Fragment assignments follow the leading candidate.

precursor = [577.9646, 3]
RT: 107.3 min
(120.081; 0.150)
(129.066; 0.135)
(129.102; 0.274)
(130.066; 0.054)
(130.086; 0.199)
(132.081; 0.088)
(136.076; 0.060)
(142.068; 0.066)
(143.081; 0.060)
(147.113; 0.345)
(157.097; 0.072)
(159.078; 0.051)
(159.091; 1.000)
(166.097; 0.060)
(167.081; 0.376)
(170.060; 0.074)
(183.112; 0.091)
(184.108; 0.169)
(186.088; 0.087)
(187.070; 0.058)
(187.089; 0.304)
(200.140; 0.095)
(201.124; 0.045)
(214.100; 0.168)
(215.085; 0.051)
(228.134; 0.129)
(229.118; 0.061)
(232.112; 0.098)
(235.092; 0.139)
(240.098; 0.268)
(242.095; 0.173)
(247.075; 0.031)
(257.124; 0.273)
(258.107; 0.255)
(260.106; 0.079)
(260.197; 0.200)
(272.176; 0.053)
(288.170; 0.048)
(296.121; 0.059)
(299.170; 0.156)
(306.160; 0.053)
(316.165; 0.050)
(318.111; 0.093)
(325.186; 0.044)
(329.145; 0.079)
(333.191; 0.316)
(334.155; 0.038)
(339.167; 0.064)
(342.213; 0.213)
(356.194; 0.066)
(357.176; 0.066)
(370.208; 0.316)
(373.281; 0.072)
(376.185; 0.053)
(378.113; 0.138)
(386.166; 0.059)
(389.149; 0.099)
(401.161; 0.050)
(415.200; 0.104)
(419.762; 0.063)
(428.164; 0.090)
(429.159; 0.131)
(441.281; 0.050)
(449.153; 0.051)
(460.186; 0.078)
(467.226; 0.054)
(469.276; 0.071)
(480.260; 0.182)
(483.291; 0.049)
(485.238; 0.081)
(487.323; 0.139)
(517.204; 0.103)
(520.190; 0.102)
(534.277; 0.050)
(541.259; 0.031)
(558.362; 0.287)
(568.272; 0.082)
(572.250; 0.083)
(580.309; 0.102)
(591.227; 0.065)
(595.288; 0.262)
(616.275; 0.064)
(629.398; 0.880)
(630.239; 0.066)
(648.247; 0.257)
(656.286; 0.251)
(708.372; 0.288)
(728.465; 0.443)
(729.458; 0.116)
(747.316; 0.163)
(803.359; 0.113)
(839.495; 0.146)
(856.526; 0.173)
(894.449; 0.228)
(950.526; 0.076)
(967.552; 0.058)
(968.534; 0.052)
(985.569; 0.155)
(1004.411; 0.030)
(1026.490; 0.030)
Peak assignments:
y6+	629.398
y7+	728.465
y1+	147.113
int. QVAA	370.208
y5+	558.362
y1-H2O+	129.102
int. AAN	257.124
b7+	648.247
int. DAA	258.107
y2+	260.197
y1-NH3+	130.086
y8+	856.526
b8+	747.316
int. QVA	299.170
y9+	985.569
y8-NH3+	839.495
a2+	235.092
y4+	487.323
b3+	378.113
int. AGV	228.134
b5+	520.190
int. MDAA	389.149
int. MDA	318.111
int. DAAA	329.145
y3+	373.281
int. VAAN	356.194
b7-H2O+	630.239
int. VEQ	357.176
b6+	591.227
int. VEQ-H2O	339.167
y9-H2O+	967.552
y9-NH3+	968.534
b4+	449.153
b10+	1004.411
Best candidate: MMDAAAGVEQVAANIIK
How sure: 0.99
Modifications: none
Formula: C73H126N20O24S2
Theoretical neutral mass: 1730.8695 Da
Error: +1.4 ppm
Bond coverage: 14 of 16
Measured neutral mass: 1730.872 Da
Stretches of unproven order: M1-D3

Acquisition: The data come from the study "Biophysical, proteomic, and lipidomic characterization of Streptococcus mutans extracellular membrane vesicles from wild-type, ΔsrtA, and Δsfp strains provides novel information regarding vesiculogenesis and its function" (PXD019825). The sample was prepared from Streptococcus mutans serotype C. Bligh and Dyer protein extraction, trypsin/Lys-C digestion, nanoLC on C18 with a 260 min gradient, Q Exactive HF Orbitrap, label-free, data-dependent acquisition. The sample: material: cytoplasmic membrane; medium: Terleckyj defined medium; genotype: srtA deletion. Digest: trypsin. The instrument in this experiment was Q Exactive HF.